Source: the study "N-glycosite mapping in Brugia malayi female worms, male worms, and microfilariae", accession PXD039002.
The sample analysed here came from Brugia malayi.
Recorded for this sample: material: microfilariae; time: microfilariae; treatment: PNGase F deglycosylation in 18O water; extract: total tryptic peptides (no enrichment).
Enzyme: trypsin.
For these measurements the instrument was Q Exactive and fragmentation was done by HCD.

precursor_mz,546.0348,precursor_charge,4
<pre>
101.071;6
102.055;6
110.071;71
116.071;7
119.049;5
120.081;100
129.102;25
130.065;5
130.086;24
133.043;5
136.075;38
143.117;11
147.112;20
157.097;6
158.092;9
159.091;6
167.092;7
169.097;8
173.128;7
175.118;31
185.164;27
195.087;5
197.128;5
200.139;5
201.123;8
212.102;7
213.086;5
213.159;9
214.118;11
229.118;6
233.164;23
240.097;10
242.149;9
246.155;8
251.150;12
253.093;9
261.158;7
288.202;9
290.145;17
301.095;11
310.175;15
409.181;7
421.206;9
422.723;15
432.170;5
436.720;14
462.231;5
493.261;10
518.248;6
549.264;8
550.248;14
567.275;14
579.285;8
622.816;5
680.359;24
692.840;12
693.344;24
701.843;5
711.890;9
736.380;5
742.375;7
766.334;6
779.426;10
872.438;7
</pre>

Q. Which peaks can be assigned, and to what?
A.
  147.112 y1
  310.175 y2
  567.275 y4
  680.359 y5
  779.426 y6
  549.264 y9^2
  214.118 b2
  579.285 b5
  290.145 b5^2
  872.438 b8
  436.720 b8^2
  493.261 b9^2
  622.816 b11^2
  701.843 b13^2
  129.102 y1-18
  130.086 y1-17
  421.206 y3-18
  550.248 y4-17
  692.840 b13-18^2
  742.375 b14-18^2
  157.097 internal-VG
  167.092 internal-GH-28
  173.128 internal-TV-28
  185.164 internal-IV-28
  195.087 internal-GH
  201.123 internal-TV
  213.159 internal-IV
  242.149 internal-IQ
  251.150 internal-IH
  253.093 internal-HD
  409.181 internal-HDVG
  101.071 immonium Q
  102.055 immonium E
  110.071 immonium H
  133.043 immonium C(cam)
  136.075 immonium Y

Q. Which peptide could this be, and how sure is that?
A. VNIHDVGHIVC(cam)GTVIQEYK (prob. 99%)

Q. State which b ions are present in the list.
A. b2, b5, b8, b9, b11 and b13.

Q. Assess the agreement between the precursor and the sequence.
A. Calculated m/z: 546.0335; error: +2.4 ppm.